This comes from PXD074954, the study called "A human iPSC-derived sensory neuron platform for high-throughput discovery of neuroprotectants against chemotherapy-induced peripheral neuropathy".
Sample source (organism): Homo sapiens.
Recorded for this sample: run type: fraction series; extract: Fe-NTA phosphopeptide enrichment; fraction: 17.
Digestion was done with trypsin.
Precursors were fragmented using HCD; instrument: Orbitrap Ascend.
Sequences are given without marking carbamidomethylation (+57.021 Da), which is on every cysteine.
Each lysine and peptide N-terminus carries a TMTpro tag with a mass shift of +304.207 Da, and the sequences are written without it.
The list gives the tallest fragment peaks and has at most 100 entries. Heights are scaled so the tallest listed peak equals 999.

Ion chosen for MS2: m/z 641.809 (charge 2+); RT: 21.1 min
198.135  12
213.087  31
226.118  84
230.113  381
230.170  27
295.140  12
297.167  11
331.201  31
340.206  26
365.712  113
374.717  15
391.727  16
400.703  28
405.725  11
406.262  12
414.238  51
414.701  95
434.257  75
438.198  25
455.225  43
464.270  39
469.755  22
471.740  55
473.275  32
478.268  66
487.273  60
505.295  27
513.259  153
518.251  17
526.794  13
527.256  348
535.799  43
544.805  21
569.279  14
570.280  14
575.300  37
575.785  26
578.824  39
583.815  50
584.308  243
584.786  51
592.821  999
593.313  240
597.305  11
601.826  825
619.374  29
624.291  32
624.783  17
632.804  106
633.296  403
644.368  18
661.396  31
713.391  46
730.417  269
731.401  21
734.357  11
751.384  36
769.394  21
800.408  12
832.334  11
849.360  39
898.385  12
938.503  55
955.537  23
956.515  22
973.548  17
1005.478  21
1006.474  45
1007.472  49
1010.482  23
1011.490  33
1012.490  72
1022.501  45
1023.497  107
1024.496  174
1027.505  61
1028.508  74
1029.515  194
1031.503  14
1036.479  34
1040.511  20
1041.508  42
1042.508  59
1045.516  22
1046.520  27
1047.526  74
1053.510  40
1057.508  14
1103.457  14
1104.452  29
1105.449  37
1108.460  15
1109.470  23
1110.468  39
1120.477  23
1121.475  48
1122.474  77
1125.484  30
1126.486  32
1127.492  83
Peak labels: y2-NH3 = 213.087 | internal PQ = 226.118 | y2 = 230.113 | b4-H3PO4++ = 365.712 | a1 = 406.262 | b5-H3PO4++ = 414.238 | b4++ = 414.701 | b1 = 434.257 | y4-NH3 = 438.198 | y4 = 455.225 | b6-H3PO4++ = 478.268 | b2 = 505.295 | b6-H2O++ = 518.251 | b7-H3PO4++ = 526.794 | b6++ = 527.256 | b7++ = 575.785 | precursor-H3PO4++ = 592.821 | precursor-H2O++ = 632.804 | precursor-NH3++ = 633.296 | b3-NH3 = 644.368 | b3 = 661.396 | b4-H3PO4 = 730.417 | y7-H3PO4 = 751.384 | y7-NH3 = 832.334 | y7 = 849.360 | b6-NH3 = 1036.479 | b6 = 1053.510
Leading candidate: EARS(ph)PQPN
Probability correct: 99%
Formula: C44[13C]7H85N14[15N]2O20P | Share of listed intensity explained: 45% | Bond coverage: 6 of 7 | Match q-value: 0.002 | Protein match: Serine/arginine repetitive matrix protein 1 (SRRM1, Q8IYB3) | Protein's organism: Homo sapiens | Measured neutral mass: 1281.603 Da | Peptide ends: one end was not made by the enzyme | Residues whose order the peaks leave open: P5-Q6